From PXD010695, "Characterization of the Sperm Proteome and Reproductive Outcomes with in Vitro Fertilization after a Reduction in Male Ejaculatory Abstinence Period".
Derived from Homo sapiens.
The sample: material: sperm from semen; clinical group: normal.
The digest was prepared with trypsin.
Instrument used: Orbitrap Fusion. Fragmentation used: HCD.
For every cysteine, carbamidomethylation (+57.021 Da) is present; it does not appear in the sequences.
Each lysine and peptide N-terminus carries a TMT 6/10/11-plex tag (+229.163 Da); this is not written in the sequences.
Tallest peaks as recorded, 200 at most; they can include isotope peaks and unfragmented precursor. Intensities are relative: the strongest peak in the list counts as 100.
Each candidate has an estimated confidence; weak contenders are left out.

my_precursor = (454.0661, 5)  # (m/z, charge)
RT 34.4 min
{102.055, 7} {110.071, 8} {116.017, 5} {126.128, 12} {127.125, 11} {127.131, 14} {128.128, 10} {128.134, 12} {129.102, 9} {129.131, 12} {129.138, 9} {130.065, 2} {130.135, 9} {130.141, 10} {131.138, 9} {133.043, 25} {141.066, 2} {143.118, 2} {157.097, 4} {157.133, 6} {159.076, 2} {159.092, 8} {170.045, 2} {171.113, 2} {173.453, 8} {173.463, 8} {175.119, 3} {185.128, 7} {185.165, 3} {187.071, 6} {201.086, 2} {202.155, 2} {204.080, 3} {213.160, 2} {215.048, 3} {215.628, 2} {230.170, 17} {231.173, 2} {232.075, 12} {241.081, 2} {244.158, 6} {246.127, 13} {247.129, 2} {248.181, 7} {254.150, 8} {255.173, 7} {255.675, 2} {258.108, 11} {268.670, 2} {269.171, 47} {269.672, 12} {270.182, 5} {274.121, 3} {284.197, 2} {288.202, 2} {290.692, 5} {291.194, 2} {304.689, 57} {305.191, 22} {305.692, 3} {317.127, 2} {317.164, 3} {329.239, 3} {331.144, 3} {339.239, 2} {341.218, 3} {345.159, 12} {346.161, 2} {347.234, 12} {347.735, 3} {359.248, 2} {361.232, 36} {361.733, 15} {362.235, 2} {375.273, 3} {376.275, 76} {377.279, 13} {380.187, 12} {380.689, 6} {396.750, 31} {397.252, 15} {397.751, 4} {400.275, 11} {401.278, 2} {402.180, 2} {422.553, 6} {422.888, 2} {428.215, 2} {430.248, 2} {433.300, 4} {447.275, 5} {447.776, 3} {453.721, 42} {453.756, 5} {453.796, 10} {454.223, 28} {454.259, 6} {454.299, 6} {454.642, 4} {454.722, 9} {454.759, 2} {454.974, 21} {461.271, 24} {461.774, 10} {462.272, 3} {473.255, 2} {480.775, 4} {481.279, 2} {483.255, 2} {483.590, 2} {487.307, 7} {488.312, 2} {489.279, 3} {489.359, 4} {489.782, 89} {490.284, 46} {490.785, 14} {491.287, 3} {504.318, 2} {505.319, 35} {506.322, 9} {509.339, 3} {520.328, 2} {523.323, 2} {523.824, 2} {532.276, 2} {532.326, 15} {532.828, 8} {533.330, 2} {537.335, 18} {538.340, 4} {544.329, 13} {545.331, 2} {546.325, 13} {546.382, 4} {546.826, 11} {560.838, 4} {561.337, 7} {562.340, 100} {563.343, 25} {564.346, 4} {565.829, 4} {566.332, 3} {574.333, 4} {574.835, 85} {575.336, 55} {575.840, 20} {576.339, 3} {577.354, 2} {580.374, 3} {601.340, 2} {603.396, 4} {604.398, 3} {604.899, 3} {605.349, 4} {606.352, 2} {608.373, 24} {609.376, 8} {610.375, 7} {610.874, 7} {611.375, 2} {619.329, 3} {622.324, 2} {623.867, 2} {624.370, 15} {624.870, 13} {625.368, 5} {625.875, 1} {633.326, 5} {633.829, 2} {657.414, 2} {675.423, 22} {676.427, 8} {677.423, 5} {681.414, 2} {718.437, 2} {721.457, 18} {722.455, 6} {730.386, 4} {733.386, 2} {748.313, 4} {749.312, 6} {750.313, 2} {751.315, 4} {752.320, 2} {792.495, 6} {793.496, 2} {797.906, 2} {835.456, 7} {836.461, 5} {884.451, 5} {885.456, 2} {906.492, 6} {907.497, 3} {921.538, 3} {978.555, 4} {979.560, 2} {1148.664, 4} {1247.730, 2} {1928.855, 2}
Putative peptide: VAHALAEGLGVIACIGEK
Reliability: 99%
Close rivals: none
Calculated mass: 2265.2921 Da; Error: +0.9 ppm; Explained intensity: 76%; Bond coverage: 17 of 17; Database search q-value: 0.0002; From protein: Triosephosphate isomerase (TPI1, P60174); Protein positions: 114-131; Order taken from the database: none
Peak labels: 102.055 = immonium E; 110.071 = immonium H; 126.128 = reporter; 127.125 = reporter; 127.131 = reporter; 128.128 = reporter; 128.134 = reporter; 129.102 = int GV-CO; 129.131 = reporter; 129.138 = reporter; 130.135 = reporter; 130.141 = reporter; 131.138 = reporter; 133.043 = immonium C(cam); 143.118 = int GL-CO; 157.097 = int GV; 157.133 = int AL-CO; 159.076 = int EG-CO; 171.113 = int GL; 185.128 = int AL; 185.165 = int VI-CO; 187.071 = int EG; 201.086 = int AE; 204.080 = int AC-CO; 213.160 = int VI; 230.170 = intact tag; 231.173 = intact tag isotope; 232.075 = int AC; 244.158 = y(2)-H2O(2+); 246.127 = int CI-CO; 247.129 = int CI-CO isotope; 258.108 = int AEG; 269.171 = b(3)(2+); 269.672 = b(3)(2+) isotope; 270.182 = int LGV; 274.121 = int CI; 284.197 = int VIA; 304.689 = b(4)(2+); 305.191 = b(4)(2+) isotope; 305.692 = b(4)(2+) 2nd isotope; 329.239 = b(1); 331.144 = int CIG; 341.218 = int GVIA; 345.159 = int IAC; 346.161 = int IAC isotope; 359.248 = y(1)-NH3; 361.232 = b(5)(2+); 361.733 = b(5)(2+) isotope; 362.235 = b(5)(2+) 2nd isotope; 376.275 = y(1); 377.279 = y(1) isotope; 396.750 = b(6)(2+); 397.252 = b(6)(2+) isotope; 397.751 = b(6)(2+) 2nd isotope; 400.275 = b(2); 401.278 = b(2) isotope; 402.180 = int ACIG; 461.271 = b(7)(2+); 461.774 = b(7)(2+) isotope; 462.272 = b(7)(2+) 2nd isotope; 480.775 = b(8)-H2O(2+); 481.279 = b(8)-H2O(2+) isotope; 487.307 = y(2)-H2O; 488.312 = y(2)-H2O isotope; 489.782 = b(8)(2+); 490.284 = b(8)(2+) isotope; 490.785 = b(8)(2+) 2nd isotope; 491.287 = b(8)(2+) 3rd isotope; 505.319 = y(2); 506.322 = y(2) isotope; 509.339 = a(3); 537.335 = b(3); 538.340 = b(3) isotope; 544.329 = y(3)-H2O; 545.331 = y(3)-H2O isotope; 546.325 = b(9)(2+); 546.826 = b(9)(2+) isotope; 562.340 = y(3); 563.343 = y(3) isotope; 564.346 = y(3) 2nd isotope; 565.829 = b(10)-H2O(2+); 566.332 = b(10)-H2O(2+) isotope; 574.835 = b(10)(2+); 575.336 = b(10)(2+) isotope; 575.840 = b(10)(2+) 2nd isotope; 576.339 = b(10)(2+) 3rd isotope; 580.374 = a(4); 608.373 = b(4); 609.376 = b(4) isotope; 624.370 = b(11)(2+); 624.870 = b(11)(2+) isotope; 625.368 = b(11)(2+) 2nd isotope; 625.875 = b(11)(2+) 3rd isotope; 657.414 = y(4)-H2O; 675.423 = y(4); 676.427 = y(4) isotope; 721.457 = b(5); 722.455 = b(5) isotope; 792.495 = b(6); 793.496 = b(6) isotope; 835.456 = y(5); 836.461 = y(5) isotope; 906.492 = y(6); 907.497 = y(6) isotope; 921.538 = b(7); 978.555 = b(8); 979.560 = b(8) isotope; 1148.664 = b(10); 1247.730 = b(11)